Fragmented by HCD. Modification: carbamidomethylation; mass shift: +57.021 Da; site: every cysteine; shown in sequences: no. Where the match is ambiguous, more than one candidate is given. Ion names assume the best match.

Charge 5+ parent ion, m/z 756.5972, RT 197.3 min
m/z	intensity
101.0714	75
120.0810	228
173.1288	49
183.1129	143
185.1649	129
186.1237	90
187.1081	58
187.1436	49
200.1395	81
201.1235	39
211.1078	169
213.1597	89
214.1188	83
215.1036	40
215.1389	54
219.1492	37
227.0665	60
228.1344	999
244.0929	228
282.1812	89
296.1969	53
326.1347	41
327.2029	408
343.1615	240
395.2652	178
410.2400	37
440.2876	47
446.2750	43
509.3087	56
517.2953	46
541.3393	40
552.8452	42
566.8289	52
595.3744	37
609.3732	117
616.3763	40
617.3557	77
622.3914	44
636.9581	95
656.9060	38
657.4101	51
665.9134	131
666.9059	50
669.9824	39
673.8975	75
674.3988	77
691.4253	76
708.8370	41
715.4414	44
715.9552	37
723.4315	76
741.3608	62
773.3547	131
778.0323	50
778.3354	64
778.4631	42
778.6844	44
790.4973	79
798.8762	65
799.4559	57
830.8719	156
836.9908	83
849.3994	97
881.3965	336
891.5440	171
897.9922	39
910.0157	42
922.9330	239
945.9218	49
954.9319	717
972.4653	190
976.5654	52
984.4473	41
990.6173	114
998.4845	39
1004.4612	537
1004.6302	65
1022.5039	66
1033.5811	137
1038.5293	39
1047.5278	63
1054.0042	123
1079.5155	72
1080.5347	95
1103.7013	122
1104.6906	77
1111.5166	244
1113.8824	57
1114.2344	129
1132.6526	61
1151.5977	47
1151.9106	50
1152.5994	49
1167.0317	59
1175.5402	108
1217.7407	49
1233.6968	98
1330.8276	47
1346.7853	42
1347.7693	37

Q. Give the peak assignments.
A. y6 (799.4559), y11^2+ (708.8370), y12^2+ +E (773.3547), y13^2+ +D (830.8719), y14^2+ +T (881.3965), y15^2+ +F (954.9319), y15^3+ (636.9581), y16^2+ +V (1004.4612), y16^3+ (669.9824), y17^2+ +V (1054.0042), y18^2+ +D (1111.5166), y19^2+ +Q (1175.5402), y29^3+ (1113.8824), y30^3+ +I (1151.5977), b2 +LN (228.1344), b3 +V (327.2029), b4 +I (440.2876), b5 +T (541.3393), b12 (1217.7407), b12^2+ (609.3732), b13 +L (1330.8276), b13^2+ (665.9134), b14^2+ +V (715.4414), b16^2+ +QD (836.9908), y12-CH4SO^2+ (741.3608), y13-CH4SO^2+ (798.8762), y14-CH4SO^2+ (849.3994), y15-CH4SO^2+ (922.9330), y15-H2O^2+ (945.9218), y16-CH4SO^2+ (972.4653), y18-CH4SO^2+ (1079.5155), y19-NH3^2+ (1167.0317), b2-NH3 (211.1078), b6-H2O (622.3914), b13-H2O^2+ (656.9060), b13-NH3^2+ (657.4101), a2 (200.1395), int. TV-CO (173.1288), int. TV-H2O (183.1129), int. VI-CO (185.1649), int. NV-CO (186.1237), int. DV-CO (187.1081), int. IT-CO (187.1436), int. TV (201.1235), int. VI (213.1597), int. NV (214.1188), int. DV (215.1036), int. IT (215.1389), int. QD (244.0929), int. VQD (343.1615), Q immonium (101.0714), F immonium (120.0810)

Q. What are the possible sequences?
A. LNVITVGPRGPLLVQDVVFTDEM[Oxidation]AHFDRERIPE
Confidence: 0.99

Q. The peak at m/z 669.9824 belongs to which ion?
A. mz=669.9824; ion=y16^3+; description=the last 16 residues (VFTDEMAHFDRERIPE), charge 3+

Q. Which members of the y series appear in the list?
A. y6, y11, y12, y13, y14, y15, y16, y17, y18, y19, y29 and y30.

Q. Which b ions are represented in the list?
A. b2, b3, b4, b5, b12, b13, b14 and b16.

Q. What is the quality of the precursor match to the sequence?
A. The deviation from the calculated m/z of 756.5975 is -0.4 ppm.